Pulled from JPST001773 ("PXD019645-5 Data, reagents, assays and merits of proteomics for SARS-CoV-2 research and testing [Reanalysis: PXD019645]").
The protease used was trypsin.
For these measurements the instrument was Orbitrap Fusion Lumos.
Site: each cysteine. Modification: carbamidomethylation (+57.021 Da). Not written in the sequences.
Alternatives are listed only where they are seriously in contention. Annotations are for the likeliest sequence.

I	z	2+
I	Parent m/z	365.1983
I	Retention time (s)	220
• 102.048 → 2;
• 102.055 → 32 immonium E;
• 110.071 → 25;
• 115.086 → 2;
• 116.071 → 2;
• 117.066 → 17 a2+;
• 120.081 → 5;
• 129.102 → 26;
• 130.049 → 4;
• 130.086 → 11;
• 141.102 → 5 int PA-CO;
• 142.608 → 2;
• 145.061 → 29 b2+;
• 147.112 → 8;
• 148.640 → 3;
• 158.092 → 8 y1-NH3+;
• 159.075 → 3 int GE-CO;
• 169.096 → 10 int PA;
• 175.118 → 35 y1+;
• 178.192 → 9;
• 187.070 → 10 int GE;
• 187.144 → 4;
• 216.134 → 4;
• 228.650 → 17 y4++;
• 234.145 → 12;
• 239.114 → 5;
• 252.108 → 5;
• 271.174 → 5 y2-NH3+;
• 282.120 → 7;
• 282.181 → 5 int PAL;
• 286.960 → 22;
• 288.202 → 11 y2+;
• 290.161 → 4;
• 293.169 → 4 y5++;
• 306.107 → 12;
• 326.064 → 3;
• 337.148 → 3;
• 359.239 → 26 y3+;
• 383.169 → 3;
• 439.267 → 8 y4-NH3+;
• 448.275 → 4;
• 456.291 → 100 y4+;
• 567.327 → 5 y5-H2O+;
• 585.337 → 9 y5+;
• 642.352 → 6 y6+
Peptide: SGEPALR (prob. 0.99)
Mods: none; Elemental formula: C30H52N10O11; Precursor error: +0.5 ppm; Share of listed intensity explained: 65%; Observed mass: 728.382 Da; Stretches of unproven order: none